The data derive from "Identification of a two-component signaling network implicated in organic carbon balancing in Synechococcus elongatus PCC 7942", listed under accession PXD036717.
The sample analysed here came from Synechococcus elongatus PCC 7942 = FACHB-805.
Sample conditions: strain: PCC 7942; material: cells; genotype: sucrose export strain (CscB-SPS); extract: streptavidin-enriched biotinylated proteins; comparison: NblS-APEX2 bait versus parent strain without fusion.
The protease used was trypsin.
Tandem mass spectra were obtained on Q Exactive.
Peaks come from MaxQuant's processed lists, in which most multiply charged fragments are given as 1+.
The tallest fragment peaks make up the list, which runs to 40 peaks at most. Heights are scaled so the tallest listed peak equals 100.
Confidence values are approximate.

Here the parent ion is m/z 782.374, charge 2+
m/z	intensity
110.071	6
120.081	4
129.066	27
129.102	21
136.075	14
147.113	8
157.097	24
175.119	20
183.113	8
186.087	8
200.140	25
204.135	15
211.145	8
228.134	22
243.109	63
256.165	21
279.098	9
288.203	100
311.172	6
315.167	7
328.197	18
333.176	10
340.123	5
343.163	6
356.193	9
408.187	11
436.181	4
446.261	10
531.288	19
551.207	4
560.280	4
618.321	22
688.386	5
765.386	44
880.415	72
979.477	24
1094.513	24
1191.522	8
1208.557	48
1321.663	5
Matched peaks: 175.119 y1; 288.203 y2; 531.288 y5; 618.321 y6; 765.386 y7; 880.415 y8; 979.477 y9; 1094.513 y10; 1208.557 y11; 129.066 b2; 243.109 b3; 356.193 b4; 1191.522 y11-NH3; 328.197 a4; 186.087 internal-AN; 200.140 internal-NL-CO; 228.134 internal-NL; 343.163 internal-LND; 120.081 F immonium
ID: GANLNDVDFSGADLR
P(correct): 0.99
Other candidates: nothing close
Modifications: none; Theoretical neutral mass: 1562.7325 Da; Explained intensity: 73%; Cleavages seen: 11 of 14; Neutral mass: 1562.733 Da